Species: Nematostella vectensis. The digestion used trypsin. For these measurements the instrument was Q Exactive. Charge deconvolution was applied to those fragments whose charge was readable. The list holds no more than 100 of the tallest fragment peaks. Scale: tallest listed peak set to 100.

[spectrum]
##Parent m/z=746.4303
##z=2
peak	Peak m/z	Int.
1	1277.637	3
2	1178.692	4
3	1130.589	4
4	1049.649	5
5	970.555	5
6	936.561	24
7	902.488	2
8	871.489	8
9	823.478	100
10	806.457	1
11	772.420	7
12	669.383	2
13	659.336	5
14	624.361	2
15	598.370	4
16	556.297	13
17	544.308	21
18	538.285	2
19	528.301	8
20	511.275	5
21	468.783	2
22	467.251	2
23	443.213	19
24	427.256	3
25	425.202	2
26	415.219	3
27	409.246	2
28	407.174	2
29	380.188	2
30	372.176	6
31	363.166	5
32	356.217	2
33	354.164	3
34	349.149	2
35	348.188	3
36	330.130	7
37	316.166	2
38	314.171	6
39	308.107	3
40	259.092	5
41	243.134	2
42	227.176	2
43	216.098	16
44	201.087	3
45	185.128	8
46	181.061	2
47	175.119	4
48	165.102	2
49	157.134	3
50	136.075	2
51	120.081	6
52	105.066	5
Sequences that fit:
1. LAEEILPQGPVAVR	0.99
Elemental formula: C67H114N18O20
Calculated monoisotopic mass: 1490.8457 Da
Intensity explained: 67%
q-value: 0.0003
Protein's organism: Nematostella vectensis
Precursor neutral mass: 1490.846 Da
Residues whose order the peaks leave open: L1-A2, P7-Q8, G9-V13
Identified fragments: 175.12 = y1+, 598.37 = y6+, 823.48 = y8+, 936.56 = y9+, 468.78 = y9++, 1049.65 = y10+, 1178.69 = y11+, 185.13 = b2+, 314.17 = b3+, 443.21 = b4+, 556.30 = b5+, 669.38 = b6+, 806.46 = y8-NH3+, 425.20 = b4-H2O+, 538.29 = b5-H2O+, 157.13 = a2+, 415.22 = a4+, 528.30 = a5+, 201.09 = AE internal, 227.18 = IL internal, 243.13 = EI internal, 259.09 = EE internal, 330.13 = AEE internal, 354.16 = EEI-H2O internal, 356.22 = EIL internal, 372.18 = EEI internal